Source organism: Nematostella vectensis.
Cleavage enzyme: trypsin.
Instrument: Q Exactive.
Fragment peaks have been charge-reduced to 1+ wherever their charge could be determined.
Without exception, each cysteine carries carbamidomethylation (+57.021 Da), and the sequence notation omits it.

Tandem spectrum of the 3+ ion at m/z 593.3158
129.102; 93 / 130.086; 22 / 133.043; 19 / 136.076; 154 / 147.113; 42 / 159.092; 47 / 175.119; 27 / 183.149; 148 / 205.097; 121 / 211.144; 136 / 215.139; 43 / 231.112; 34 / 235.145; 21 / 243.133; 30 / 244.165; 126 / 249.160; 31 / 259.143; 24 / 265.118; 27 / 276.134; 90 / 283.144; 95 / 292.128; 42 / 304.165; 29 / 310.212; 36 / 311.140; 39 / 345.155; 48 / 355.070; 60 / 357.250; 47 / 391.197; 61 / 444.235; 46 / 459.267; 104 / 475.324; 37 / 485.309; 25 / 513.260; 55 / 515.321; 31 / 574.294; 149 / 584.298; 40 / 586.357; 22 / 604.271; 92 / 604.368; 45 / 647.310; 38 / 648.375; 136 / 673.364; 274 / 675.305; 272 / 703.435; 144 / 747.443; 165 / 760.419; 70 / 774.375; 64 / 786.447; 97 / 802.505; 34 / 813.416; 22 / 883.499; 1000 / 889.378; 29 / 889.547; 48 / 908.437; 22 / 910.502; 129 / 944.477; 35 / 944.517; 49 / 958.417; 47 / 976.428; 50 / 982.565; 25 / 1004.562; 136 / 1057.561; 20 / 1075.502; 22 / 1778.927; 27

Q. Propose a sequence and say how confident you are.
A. RGVMCAVDSVVESLKK (secure, 99%)

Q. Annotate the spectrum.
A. 147.113 y1 | 475.324 y4 | 604.368 y5 | 703.435 y6 | 802.505 y7 | 1004.562 y9 | 444.235 b4 | 604.271 b5 | 675.305 b6 | 774.375 b7 | 976.428 b9 | 1075.502 b10 | 129.102 y1-H2O | 130.086 y1-NH3 | 586.357 y5-H2O | 958.417 b9-H2O | 647.310 a6 | 133.043 C(cam) immonium

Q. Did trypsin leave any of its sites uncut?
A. Number missed: 2, directly after R1 and K15.